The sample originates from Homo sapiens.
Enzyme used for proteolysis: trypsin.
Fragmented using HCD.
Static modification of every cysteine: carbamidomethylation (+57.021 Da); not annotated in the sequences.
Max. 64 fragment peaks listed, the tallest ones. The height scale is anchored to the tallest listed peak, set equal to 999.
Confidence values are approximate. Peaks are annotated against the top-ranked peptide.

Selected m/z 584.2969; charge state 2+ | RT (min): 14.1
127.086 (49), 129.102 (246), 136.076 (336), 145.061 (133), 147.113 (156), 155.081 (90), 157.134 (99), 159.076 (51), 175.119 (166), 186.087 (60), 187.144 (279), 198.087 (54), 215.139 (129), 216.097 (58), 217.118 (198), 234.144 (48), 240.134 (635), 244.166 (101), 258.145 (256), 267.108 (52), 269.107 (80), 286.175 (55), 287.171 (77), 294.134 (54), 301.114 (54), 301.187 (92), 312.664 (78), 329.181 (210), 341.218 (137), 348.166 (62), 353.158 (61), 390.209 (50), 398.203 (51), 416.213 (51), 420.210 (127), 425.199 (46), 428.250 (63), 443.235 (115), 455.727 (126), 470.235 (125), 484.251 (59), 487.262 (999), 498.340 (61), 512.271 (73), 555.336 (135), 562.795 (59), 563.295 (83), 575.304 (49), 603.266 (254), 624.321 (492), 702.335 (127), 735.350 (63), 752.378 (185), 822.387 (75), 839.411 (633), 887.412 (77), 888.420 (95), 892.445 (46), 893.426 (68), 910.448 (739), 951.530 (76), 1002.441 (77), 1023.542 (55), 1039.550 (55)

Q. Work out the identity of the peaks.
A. 175.119 = y1 | 390.209 = y3 | 487.262 = y4 | 624.321 = y5 | 312.664 = y5^2 | 752.378 = y6 | 839.411 = y7 | 420.210 = y7^2 | 910.448 = y8 | 455.727 = y8^2 | 512.271 = y9^2 | 145.061 = b1 | 258.145 = b2 | 329.181 = b3 | 416.213 = b4 | 470.235 = y4-NH3 | 735.350 = y6-NH3 | 822.387 = y7-NH3 | 893.426 = y8-NH3 | 240.134 = b2-H2O | 398.203 = b4-H2O | 301.187 = a3 | 159.076 = int(AS) | 198.087 = int(SQ-H2O) | 216.097 = int(SQ) | 353.158 = int(SQH)

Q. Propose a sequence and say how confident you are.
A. [+43.0058]-TIASQHPNTR
Estimated confidence: 99%

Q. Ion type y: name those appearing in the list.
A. y1, y3, y4, y5, y6, y7, y8 and y9.

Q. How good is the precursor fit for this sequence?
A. The deviation from the calculated m/z of 584.2969 is 0.0 ppm.

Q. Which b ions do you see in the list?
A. b1, b2, b3 and b4.